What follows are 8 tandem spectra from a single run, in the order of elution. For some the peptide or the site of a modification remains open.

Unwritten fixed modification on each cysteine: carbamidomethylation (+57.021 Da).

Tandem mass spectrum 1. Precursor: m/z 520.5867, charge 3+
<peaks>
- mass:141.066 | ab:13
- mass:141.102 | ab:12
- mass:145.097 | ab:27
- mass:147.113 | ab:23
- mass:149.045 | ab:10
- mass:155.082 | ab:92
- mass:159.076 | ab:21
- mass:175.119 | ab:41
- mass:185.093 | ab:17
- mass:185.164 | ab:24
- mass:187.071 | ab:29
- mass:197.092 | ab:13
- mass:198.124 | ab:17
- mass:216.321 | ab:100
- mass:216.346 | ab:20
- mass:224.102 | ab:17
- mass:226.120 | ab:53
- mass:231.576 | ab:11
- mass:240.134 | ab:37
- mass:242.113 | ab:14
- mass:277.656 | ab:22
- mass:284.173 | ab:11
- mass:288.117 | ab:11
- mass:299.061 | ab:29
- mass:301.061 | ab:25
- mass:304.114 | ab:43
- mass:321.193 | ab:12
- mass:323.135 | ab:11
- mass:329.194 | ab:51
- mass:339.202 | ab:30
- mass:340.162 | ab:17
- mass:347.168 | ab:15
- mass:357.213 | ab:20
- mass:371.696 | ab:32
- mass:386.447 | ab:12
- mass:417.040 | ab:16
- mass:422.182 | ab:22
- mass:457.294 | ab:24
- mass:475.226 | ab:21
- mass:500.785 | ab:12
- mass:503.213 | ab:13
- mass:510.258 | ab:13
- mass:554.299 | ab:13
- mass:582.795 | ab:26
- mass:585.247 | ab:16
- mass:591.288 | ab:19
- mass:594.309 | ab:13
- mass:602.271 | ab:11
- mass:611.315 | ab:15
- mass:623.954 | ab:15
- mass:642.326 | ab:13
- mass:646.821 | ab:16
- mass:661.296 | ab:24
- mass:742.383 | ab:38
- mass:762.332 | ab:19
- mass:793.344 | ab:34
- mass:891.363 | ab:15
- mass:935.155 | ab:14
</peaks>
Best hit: EKVPQNASDSYGHK
Certainty: 0.90
Modifications: none
Chemical formula: C66H102N20O24
Explained intensity: 14%
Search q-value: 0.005
Fragment matches: 147.113 [y1], 284.173 [y2], 591.288 [y5], 793.344 [y7], 602.271 [y11++], 357.213 [b3], 240.134 [b2-H2O], 339.202 [b3-H2O]

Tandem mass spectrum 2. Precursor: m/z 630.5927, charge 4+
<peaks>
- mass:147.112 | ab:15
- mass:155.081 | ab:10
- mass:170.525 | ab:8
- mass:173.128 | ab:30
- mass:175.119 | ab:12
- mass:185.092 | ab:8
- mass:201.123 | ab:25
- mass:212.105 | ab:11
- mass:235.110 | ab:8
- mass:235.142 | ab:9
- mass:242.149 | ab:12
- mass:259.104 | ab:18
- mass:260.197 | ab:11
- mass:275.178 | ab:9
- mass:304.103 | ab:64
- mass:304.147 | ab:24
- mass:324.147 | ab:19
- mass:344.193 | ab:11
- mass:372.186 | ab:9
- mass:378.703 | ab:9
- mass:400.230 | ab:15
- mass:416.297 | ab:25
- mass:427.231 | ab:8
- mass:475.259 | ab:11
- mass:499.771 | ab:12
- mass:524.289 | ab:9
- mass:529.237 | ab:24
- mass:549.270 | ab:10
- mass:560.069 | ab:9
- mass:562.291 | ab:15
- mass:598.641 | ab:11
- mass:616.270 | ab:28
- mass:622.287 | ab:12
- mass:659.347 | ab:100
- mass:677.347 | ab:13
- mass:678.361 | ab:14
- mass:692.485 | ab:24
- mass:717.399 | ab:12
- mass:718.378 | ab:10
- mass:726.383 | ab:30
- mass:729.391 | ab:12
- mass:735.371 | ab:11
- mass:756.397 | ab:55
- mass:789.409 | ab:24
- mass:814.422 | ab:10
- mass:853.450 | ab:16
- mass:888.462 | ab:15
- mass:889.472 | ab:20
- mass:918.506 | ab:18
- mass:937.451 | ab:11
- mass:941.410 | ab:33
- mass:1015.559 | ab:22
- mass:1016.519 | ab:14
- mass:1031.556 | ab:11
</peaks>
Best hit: ISLQNQPIGVHREPPPPPSSVNR
Certainty: 0.90
Modifications: none
Chemical formula: C110H179N35O33
Explained intensity: 36%
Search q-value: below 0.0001
Fragment matches: 175.119 [y1], 475.259 [y4], 562.291 [y5], 659.347 [y6], 756.397 [y7], 378.703 [y7++], 853.450 [y8], 427.231 [y8++], 524.289 [y10++], 735.371 [y13++], 918.506 [y17++], 201.123 [b2], 726.383 [y13-H2O++], 173.128 [a2]

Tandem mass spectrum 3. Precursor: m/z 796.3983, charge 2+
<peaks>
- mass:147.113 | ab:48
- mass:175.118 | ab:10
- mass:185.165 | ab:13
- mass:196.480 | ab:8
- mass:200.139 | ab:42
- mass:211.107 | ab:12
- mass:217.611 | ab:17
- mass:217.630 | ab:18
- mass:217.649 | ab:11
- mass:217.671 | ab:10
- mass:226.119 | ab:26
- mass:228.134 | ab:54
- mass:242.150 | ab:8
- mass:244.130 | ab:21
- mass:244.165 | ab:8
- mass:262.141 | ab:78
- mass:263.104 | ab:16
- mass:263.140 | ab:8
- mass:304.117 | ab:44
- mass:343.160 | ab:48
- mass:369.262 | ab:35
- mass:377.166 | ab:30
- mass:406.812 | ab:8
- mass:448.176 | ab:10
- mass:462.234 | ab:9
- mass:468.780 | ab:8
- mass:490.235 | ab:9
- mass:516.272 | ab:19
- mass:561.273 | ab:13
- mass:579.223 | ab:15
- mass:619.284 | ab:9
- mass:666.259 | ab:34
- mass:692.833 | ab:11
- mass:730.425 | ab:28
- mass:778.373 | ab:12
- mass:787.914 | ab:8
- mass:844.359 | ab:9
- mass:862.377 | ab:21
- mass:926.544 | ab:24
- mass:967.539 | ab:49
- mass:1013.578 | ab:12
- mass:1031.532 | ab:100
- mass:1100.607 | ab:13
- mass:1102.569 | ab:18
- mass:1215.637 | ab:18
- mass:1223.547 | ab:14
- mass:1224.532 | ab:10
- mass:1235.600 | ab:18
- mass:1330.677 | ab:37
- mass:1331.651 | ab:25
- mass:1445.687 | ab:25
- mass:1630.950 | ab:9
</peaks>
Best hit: NLDFAPGVNM[Oxidation]QTIR
Certainty: 0.90
Modifications: oxidation on M10
Chemical formula: C68H110N20O22S
Explained intensity: 36%
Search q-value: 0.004
Fragment matches: 175.118 [y1], 778.373 [y6], 1031.532 [y9], 516.272 [y9++], 1102.569 [y10], 228.134 [b2], 343.160 [b3], 490.235 [b4], 561.273 [b5], 967.539 [y9-CH4SO], 211.107 [b2-NH3], 200.139 [a2], 462.234 [a4], 226.119 [int. APG]

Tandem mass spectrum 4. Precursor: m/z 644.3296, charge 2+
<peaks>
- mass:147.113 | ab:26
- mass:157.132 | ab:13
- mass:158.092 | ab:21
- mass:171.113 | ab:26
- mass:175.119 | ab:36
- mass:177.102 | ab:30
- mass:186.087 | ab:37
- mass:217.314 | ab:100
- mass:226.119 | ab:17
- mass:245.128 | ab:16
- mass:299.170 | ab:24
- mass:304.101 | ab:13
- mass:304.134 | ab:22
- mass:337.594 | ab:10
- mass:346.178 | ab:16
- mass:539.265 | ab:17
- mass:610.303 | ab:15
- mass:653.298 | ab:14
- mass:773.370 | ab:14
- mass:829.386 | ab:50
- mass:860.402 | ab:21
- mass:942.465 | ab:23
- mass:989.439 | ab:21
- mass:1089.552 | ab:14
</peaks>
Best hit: TPFLSDMAHIR
Certainty: 0.90
Modifications: none
Chemical formula: C57H90N16O16S
Explained intensity: 34%
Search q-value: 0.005
Fragment matches: 175.119 [y1], 829.386 [y7], 942.465 [y8], 1089.552 [y9], 346.178 [b3], 158.092 [y1-NH3], 610.303 [y5-NH3], 171.113 [a2]
Likely also present: NALESYAFNMK, 2+, precursor 644.31. Ions: 147.113 [y1], 186.087 [b2], 299.170 [b3], 539.265 [y4], 773.370 [y6], 860.402 [y7], 989.439 [y8]

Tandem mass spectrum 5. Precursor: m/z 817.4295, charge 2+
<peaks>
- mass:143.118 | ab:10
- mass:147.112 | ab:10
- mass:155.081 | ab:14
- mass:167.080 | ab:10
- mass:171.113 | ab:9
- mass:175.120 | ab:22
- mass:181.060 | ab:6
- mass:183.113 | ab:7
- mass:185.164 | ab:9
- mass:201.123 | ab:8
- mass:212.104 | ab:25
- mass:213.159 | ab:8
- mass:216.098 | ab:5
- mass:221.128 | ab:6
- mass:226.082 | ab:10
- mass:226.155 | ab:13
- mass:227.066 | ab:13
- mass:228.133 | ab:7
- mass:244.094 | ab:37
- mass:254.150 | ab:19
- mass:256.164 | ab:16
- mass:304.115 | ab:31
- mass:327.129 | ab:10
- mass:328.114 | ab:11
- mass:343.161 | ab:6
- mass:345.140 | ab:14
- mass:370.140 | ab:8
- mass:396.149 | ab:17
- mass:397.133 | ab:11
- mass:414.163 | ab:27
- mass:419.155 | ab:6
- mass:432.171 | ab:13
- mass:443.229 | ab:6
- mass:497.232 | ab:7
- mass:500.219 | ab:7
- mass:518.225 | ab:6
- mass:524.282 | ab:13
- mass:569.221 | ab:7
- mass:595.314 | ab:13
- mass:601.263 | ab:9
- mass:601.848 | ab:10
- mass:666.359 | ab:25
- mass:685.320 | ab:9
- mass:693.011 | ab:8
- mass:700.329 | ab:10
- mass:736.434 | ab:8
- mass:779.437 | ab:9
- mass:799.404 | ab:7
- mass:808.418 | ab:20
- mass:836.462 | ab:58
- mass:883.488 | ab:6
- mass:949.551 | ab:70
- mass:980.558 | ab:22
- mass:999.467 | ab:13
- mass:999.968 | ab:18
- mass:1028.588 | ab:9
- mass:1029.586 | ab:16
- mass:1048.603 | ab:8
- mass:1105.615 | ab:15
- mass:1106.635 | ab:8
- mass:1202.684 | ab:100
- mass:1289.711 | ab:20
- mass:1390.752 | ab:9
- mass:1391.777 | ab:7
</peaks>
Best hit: QDTSPGVLGLAASYVR
Certainty: 0.99
Modifications: none
Chemical formula: C71H116N20O24
Explained intensity: 69%
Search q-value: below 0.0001
Fragment matches: 175.120 [y1], 524.282 [y4], 595.314 [y5], 666.359 [y6], 779.437 [y7], 836.462 [y8], 949.551 [y9], 1048.603 [y10], 1105.615 [y11], 1202.684 [y12], 601.848 [y12++], 1289.711 [y13], 1390.752 [y14], 244.094 [b2], 345.140 [b3], 432.171 [b4], 685.320 [b7], 226.082 [b2-H2O], 227.066 [b2-NH3], 327.129 [b3-H2O], 328.114 [b3-NH3], 414.163 [b4-H2O], 569.221 [b6-NH3], 216.098 [a2], 808.418 [prec-H2O++], 143.118 [int. LG-CO], 155.081 [int. PG], 171.113 [int. LG], 185.164 [int. VL-CO], 213.159 [int. VL], 254.150 [int. PGV], 256.164 [int. LAA], 304.115 [int. DTS], 343.161 [int. TSPG]

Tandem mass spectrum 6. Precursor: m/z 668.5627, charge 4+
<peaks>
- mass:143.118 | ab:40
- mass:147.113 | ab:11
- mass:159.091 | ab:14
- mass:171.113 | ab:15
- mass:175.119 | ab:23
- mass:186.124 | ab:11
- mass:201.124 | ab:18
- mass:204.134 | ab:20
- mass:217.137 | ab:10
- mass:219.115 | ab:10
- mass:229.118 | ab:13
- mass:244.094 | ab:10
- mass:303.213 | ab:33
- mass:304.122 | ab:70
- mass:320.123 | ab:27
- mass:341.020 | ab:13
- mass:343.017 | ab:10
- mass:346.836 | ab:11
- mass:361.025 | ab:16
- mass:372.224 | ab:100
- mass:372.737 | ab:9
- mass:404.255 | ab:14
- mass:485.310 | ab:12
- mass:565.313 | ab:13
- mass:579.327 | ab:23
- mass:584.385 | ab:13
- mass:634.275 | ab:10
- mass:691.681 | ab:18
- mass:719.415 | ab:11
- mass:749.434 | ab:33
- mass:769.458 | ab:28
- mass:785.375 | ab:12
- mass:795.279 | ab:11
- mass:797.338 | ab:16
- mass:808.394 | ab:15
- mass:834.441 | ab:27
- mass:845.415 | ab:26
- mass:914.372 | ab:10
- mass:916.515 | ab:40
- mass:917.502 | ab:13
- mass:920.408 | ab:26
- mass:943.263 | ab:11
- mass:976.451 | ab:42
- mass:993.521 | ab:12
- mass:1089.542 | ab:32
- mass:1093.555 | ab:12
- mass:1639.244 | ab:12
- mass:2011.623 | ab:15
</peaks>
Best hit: AVMVSHYIHDLSSEM[Oxidation]FNEFDKR
Certainty: 0.80
Could also be: AVM[Oxidation]VSHYIHDLSSEMFNEFDKR [0.10]
These differ only in where the modification sits.
Fragment matches, assuming the first: 175.119 [y1], 303.213 [y2], 565.313 [y4], 808.394 [y6], 171.113 [b2], 785.375 [b14++], 143.118 [a2]
Likely also present: RLLEGM[Oxidation]EMIFGQVIPGAK, 3+, precursor 669.02. Ions: 147.113 [y1], 372.224 [y4], 485.310 [y5], 769.458 [y8], 845.415 [b7], 1089.542 [b9]

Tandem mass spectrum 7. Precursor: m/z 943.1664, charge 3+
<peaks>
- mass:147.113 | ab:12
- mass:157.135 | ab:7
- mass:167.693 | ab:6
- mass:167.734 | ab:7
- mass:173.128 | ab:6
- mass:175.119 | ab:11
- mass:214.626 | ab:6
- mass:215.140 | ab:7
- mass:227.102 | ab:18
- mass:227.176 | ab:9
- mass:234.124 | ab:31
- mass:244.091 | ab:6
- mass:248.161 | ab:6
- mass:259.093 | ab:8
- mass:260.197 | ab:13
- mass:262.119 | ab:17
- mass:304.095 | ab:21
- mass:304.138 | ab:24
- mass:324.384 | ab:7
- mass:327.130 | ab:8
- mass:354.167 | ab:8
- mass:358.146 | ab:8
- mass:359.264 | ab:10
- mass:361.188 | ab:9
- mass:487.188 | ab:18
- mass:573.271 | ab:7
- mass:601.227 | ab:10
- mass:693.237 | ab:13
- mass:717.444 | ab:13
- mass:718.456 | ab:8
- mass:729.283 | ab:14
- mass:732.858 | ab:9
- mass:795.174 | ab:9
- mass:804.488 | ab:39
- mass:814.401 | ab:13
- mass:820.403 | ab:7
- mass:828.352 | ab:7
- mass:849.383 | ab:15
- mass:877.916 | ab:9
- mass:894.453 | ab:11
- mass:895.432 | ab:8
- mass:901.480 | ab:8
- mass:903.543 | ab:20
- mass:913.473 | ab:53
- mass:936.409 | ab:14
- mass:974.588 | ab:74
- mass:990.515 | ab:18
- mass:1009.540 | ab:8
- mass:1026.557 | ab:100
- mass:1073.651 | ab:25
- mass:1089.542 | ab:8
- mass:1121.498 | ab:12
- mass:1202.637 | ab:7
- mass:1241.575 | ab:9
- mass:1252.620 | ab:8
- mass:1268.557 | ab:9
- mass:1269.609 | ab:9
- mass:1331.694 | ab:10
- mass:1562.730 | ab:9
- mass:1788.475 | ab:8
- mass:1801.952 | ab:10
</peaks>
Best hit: KGEQVNSAVLPEMENQVAVSSLSAVIK
Certainty: 0.90
Modifications: none
Chemical formula: C121H207N33O42S
Explained intensity: 53%
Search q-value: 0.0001
Fragment matches: 147.113 [y1], 260.197 [y2], 359.264 [y3], 717.444 [y7], 804.488 [y8], 903.543 [y9], 974.588 [y10], 1073.651 [y11], 1801.952 [y17], 901.480 [y17++], 814.401 [b8], 913.473 [b9], 1026.557 [b10], 877.916 [b16++], 1009.540 [b10-NH3], 227.102 [int. PE], 244.091 [int. EN], 487.188 [int. PEME], 601.227 [int. PEMEN], 729.283 [int. PEMENQ]

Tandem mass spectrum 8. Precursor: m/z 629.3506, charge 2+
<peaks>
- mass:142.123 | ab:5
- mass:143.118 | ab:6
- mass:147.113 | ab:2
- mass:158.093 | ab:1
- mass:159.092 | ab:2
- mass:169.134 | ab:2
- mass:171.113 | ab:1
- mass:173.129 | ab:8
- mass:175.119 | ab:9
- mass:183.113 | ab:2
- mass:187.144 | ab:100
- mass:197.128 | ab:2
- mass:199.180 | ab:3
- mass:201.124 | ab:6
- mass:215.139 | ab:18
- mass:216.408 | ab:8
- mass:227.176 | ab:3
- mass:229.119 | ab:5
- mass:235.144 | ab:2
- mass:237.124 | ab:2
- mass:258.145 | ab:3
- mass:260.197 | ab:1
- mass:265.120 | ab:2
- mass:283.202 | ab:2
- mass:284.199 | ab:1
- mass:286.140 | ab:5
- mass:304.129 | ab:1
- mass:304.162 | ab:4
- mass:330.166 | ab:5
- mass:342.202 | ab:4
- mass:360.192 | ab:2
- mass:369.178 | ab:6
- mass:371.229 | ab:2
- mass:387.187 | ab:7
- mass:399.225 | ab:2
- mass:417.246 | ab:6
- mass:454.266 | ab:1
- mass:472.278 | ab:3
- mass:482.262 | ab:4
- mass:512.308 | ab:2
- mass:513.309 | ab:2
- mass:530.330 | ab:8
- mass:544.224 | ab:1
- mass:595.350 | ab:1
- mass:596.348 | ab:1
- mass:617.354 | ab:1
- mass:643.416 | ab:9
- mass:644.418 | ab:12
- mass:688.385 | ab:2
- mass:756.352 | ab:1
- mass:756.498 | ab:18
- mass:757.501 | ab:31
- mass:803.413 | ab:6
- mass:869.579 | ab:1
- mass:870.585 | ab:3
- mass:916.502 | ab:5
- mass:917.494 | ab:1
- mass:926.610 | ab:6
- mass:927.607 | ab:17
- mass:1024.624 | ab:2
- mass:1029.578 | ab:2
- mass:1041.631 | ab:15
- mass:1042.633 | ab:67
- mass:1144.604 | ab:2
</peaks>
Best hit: LDILDALDEIK
Certainty: 0.90
Modifications: none
Chemical formula: C56H96N12O20
Explained intensity: 8%
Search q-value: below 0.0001
Fragment matches: 147.113 [y1], 260.197 [y2], 617.354 [y5], 688.385 [y6], 803.413 [y7], 916.502 [y8], 1029.578 [y9], 1144.604 [y10], 229.119 [b2], 342.202 [b3], 371.229 [y3-H2O], 201.124 [a2]
Likely also present: TIDGILLLIER, 2+, precursor 628.39. Ions: 175.119 [y1], 215.139 [b2], 304.162 [y2], 330.166 [b3], 387.187 [b4], 417.246 [y3], 530.330 [y4], 643.416 [y5], 756.498 [y6], 869.579 [y7], 1041.631 [y9]

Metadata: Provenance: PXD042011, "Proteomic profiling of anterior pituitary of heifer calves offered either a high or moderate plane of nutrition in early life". The analysed material came from Bos taurus. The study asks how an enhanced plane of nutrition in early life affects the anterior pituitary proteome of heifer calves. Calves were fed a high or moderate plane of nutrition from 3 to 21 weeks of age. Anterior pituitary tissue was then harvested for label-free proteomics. Proteins were digested with trypsin. Instrument: Q Exactive HF, HCD.